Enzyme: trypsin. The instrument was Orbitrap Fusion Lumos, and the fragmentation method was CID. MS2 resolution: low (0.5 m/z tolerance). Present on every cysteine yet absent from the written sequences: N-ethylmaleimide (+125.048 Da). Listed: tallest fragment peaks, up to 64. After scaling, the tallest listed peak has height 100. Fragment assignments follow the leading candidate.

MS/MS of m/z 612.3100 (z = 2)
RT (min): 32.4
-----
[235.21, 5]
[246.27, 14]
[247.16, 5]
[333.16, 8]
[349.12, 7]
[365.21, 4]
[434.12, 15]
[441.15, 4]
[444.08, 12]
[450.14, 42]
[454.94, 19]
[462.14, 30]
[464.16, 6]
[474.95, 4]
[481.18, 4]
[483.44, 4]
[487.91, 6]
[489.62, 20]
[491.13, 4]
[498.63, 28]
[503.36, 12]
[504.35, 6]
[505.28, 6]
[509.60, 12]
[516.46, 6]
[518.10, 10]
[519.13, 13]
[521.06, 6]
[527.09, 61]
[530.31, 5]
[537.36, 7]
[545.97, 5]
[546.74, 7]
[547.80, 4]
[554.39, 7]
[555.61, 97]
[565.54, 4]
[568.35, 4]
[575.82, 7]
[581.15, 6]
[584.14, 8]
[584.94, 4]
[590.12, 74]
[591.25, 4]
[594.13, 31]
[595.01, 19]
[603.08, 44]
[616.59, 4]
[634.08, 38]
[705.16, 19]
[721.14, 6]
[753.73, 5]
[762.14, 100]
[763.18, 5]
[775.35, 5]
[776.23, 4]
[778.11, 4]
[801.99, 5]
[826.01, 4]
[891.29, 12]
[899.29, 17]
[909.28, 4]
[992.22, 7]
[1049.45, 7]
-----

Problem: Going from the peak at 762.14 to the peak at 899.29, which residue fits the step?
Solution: They sit 137.15 apart, and that matches histidine (H) (residue mass 137.06).

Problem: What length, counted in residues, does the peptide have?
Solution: 13 residues in total.

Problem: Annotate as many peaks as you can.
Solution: 333.16 y3 +TGR; 503.36 y5 +GL; 590.12 y6 +S; 705.16 y7 +D; 762.14 y8 +G; 899.29 y9 +H; 450.14 y9^2; 498.63 y10^2 +P; 527.09 y11^2 +G; 555.61 y12^2 +G; 462.14 b5; 519.13 b6 +G; 634.08 b7 +D; 721.14 b8 +S; 778.11 b9 +G; 891.29 b10 +L; 992.22 b11 +T; 1049.45 b12 +G; 489.62 y10-18^2; 518.10 y11-18^2; 444.08 b5-18; 434.12 a5; 603.08 precursor-18^2; 591.25 y6 isotope; 763.18 y8 isotope

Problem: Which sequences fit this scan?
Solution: {"IGGPHGDSGLTGR": "99%"}